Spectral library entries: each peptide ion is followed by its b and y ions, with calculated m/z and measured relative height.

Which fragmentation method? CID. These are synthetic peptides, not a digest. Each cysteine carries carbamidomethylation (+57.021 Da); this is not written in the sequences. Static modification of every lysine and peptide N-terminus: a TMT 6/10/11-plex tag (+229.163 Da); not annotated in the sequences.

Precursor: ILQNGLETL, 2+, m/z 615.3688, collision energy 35
* 233.150 = 0.381 y2+
* 343.254 = 0.143 b1+
* 362.192 = 0.191 y3+
* 456.338 = 0.191 b2+
* 532.298 = 0.095 y5+
* 584.397 = 0.667 b3+
* 646.341 = 0.143 y6+
* 698.440 = 0.095 b4+
* 755.461 = 0.095 b5+
* 774.399 = 0.095 y7+
* 868.545 = 0.524 b6+
* 887.483 = 0.143 y8+
* 997.588 = 1.000 b7+
* 1098.636 = 0.048 b8+

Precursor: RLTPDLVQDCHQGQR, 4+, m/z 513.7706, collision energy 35
* 175.119 = 0.040 y1+
* 303.178 = 0.010 y2+
* 313.162 = 0.060 y5++
* 343.482 = 0.030 y8+++
* 360.199 = 0.150 y3+
* 376.505 = 0.080 y9+++
* 386.271 = 0.030 b1+
* 393.177 = 0.370 y6++
* 406.745 = 0.240 b5++
* 414.200 = 0.010 y10+++
* 450.691 = 0.040 y7++
* 463.287 = 0.140 b6++
* 488.258 = 0.250 y4+
* 499.355 = 0.080 b2+
* 522.275 = 0.040 b11+++
* 556.270 = 0.030 y14+++
* 564.254 = 0.030 y9++
* 564.961 = 0.160 b12+++
* 576.851 = 0.080 b8++
* 583.968 = 0.050 b13+++
* 600.403 = 0.030 b3+
* 620.796 = 0.090 y10++
* 625.316 = 0.150 y5+
* 626.654 = 0.130 b14+++
* 634.364 = 1.000 b9++
* 678.310 = 0.010 y11++
* 697.456 = 0.020 b4+
* 714.379 = 0.140 b10++
* 726.836 = 0.020 y12++
* 782.909 = 0.020 b11++
* 785.347 = 0.010 y6+
* 812.483 = 0.020 b5+
* 900.374 = 0.020 y7+
* 925.567 = 0.010 b6+
* 1024.635 = 0.010 b7+

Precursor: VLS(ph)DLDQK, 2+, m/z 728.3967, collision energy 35
* 329.239 = 0.130 b1+
* 376.276 = 0.240 y1+
* 424.240 = 0.010 y5++
* 442.323 = 0.090 b2+
* 504.334 = 1.000 y2+
* 507.739 = 0.020 y6++
* 564.281 = 0.040 y7++
* 609.321 = 0.030 b3+
* 619.361 = 0.300 y3+
* 732.445 = 0.080 y4+
* 837.432 = 0.120 b5+
* 847.472 = 0.150 y5+
* 952.459 = 0.190 b6+
* 1014.471 = 0.100 y6+
* 1080.518 = 0.040 b7+
* 1127.555 = 0.030 y7+